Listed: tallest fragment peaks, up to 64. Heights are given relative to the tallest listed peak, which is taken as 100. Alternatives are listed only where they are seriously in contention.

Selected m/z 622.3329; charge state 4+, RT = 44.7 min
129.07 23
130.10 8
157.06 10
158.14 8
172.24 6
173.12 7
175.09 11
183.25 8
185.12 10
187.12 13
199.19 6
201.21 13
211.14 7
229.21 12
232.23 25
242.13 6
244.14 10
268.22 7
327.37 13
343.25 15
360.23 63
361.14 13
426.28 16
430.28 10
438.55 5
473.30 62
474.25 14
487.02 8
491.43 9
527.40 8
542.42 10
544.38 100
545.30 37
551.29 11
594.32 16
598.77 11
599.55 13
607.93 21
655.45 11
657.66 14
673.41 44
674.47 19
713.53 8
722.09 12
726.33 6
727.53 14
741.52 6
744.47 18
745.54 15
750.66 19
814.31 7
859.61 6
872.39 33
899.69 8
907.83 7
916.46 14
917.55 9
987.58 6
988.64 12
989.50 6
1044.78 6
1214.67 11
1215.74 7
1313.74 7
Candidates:
1) KVVVTKDETTIVEGAGDAEAIQGR (99%)
Molecular formula: C105H180N30O39
Error: +0.0 ppm
Cleavages seen: 19 of 23
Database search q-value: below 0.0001
Source protein: Chaperonin GroEL 2 (groEL2, A0QQU5)
Location: 320-343
Species: Mycolicibacterium smegmatis
Residues whose order the peaks leave open: K1-V3, D7-E8
Peak assignments:
129.07 23 unknown
130.10 8 unknown
157.06 10 y(1)-H2O
158.14 8 unknown
172.24 6 unknown
173.12 7 unknown
175.09 11 y(1)
183.25 8 unknown
185.12 10 unknown
187.12 13 unknown
199.19 6 unknown
201.21 13 unknown
211.14 7 b(2)-NH3
229.21 12 unknown
232.23 25 y(2)
242.13 6 unknown
244.14 10 unknown
268.22 7 unknown
327.37 13 b(3)
343.25 15 y(3)-NH3
360.23 63 y(3)
361.14 13 y(3) iso1
426.28 16 b(4)
430.28 10 y(8)^2
438.55 5 unknown
473.30 62 y(4)
474.25 14 y(4) iso1
487.02 8 unknown
491.43 9 unknown
527.40 8 b(5)
542.42 10 unknown
544.38 100 y(5)
545.30 37 y(5) iso1
551.29 11 b(10)^2
594.32 16 unknown
598.77 11 unknown
599.55 13 unknown
607.93 21 b(11)^2
655.45 11 b(6)
657.66 14 b(12)^2
673.41 44 y(6)
674.47 19 y(6) iso1
713.53 8 unknown
722.09 12 b(13)^2
726.33 6 unknown
727.53 14 unknown
741.52 6 b(14)-H2O^2
744.47 18 y(7)
745.54 15 unknown
750.66 19 b(14)^2
814.31 7 unknown
859.61 6 unknown
872.39 33 b(17)^2
899.69 8 b(8)
907.83 7 unknown
916.46 14 y(9)
917.55 9 y(9) iso1
987.58 6 y(10)
988.64 12 unknown
989.50 6 unknown
1044.78 6 unknown
1214.67 11 b(11)
1215.74 7 b(11) iso1
1313.74 7 b(12)

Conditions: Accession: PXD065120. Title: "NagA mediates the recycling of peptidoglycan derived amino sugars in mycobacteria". Taxon: Mycolicibacterium smegmatis. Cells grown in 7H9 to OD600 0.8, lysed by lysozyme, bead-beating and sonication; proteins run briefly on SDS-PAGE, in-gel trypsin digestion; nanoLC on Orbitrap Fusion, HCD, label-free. Experimental condition: material: whole cells; medium: Middlebrook 7H9; time: mid-exponential phase (OD600 0.8); genotype: wild type. The proteins were cleaved with trypsin. Instrument used: Orbitrap Fusion. Fragments were measured at unit resolution, so match them within 0.5 m/z.